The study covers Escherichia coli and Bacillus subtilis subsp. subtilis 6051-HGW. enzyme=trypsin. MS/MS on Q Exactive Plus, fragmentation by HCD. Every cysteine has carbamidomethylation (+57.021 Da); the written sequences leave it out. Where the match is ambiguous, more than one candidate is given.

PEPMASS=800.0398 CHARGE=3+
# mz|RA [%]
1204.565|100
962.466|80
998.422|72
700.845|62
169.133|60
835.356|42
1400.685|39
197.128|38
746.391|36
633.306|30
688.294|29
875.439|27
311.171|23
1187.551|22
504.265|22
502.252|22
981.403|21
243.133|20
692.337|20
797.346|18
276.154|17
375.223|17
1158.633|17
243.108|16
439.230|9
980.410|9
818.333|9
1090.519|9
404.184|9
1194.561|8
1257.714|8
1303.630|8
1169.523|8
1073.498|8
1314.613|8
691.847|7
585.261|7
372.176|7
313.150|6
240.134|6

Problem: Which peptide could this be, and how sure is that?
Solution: SNKENDFYPVNQSEIEEVEK, 99%

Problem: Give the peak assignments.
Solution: y10 (1204.565); y8 (962.466); b8 (998.422); y12++ (700.845); int PV-CO (169.133); b7 (835.356); y12 (1400.685); int PV (197.128); y6 (746.391); y5 (633.306); b6 (688.294); y7 (875.439); int PVN (311.171); y10-NH3 (1187.551); y4 (504.265); b8-NH3 (981.403); int EI (243.133); y12-NH3++ (692.337); y2 (276.154); y3 (375.223); int NQ (243.108); int PVNQ (439.230); b8-H2O (980.410); b7-NH3 (818.333); y9 (1090.519); y11 (1303.630); y9-NH3 (1073.498); y12-H2O++ (691.847); int EIE (372.176); b3-NH3 (313.150)

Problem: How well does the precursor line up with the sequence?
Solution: Since the calculated m/z is 800.0397, the error works out to +0.1 ppm.

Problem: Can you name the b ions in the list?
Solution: b6, b7 and b8.

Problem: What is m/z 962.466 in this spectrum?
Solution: m/z 962.466 is y8: the last 8 residues (SEIEEVEK), charge 1+.

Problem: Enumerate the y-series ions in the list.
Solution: y2, y3, y4, y5, y6, y7, y8, y9, y10, y11 and y12.